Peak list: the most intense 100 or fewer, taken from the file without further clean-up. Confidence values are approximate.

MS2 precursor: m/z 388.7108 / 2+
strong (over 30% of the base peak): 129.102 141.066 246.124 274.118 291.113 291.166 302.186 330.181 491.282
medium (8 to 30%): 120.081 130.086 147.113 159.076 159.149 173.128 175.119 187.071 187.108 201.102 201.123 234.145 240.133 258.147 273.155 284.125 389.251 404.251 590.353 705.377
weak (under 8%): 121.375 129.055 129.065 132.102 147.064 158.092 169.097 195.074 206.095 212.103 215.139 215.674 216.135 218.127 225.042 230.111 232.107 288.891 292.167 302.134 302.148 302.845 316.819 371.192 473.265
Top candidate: ADVSLGSK
Assignment confidence: very strong
Formula: C32H57N9O13; Calculated mass: 775.4076 Da; Share of listed intensity explained: 39%; Bonds covered: 7 of 7; Precursor neutral mass: 775.407 Da; Residues whose order the peaks leave open: none
Fragment annotation:
y1: 147.113
y2: 234.145
y3: 291.166
y4: 404.251
y5: 491.282
y6: 590.353
y7: 705.377
b2: 187.071
y1-H2O: 129.102
y1-NH3: 130.086
y2-H2O: 216.135
y3-H2O: 273.155
a2: 159.076
a3: 258.147
int DVS-H2O: 284.125
int DVS: 302.134
y3 isotope: 292.167

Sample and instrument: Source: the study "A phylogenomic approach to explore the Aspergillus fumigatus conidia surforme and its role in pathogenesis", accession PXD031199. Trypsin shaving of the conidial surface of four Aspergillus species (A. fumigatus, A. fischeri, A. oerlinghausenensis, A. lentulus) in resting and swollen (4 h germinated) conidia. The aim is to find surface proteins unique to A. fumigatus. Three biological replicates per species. The sample: material: conidial surface peptides (trypsin shaving); medium: potato dextrose agar. Proteolysis was carried out with trypsin. Note that the instrument was Q Exactive HF.